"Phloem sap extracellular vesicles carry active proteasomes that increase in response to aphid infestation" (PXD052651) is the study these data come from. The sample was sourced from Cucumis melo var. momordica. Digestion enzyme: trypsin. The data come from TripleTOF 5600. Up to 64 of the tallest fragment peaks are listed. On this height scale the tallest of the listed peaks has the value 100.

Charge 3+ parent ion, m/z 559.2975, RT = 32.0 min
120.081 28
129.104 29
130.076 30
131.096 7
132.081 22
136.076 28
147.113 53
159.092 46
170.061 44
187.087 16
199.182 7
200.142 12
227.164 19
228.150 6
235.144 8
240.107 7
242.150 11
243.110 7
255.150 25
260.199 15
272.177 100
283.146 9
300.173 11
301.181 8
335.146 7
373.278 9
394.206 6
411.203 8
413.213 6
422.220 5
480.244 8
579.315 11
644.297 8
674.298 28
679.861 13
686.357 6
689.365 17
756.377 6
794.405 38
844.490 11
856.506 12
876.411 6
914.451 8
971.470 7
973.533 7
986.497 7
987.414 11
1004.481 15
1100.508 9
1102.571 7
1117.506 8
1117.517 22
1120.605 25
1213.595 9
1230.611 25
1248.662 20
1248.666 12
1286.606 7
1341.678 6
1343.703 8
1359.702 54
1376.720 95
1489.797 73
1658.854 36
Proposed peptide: WIQQFEERADILK
Estimated probability: 99%
Close rivals: none close
Modifications: none
From protein: Protein SIEVE ELEMENT OCCLUSION B-like (E5676_scaffold216G001780, A0A5A7UNM6)
Precursor neutral mass: 1674.871 Da
Order not fixed by the main ion series: E7-D10
Ions assigned:
mz,ion
120.081,imm(F)
129.104,y1-H2O
147.113,y1
159.092,imm(W)
242.150,int. IQ
260.199,y2
272.177,a2
300.173,b2
373.278,y3
411.203,b3-NH3
679.861,y11-H2O++
844.490,y7
973.533,y8
1100.508,b8-NH3
1120.605,y9
1248.662,y10
1359.702,y11-NH3
1376.720,y11
1489.797,y12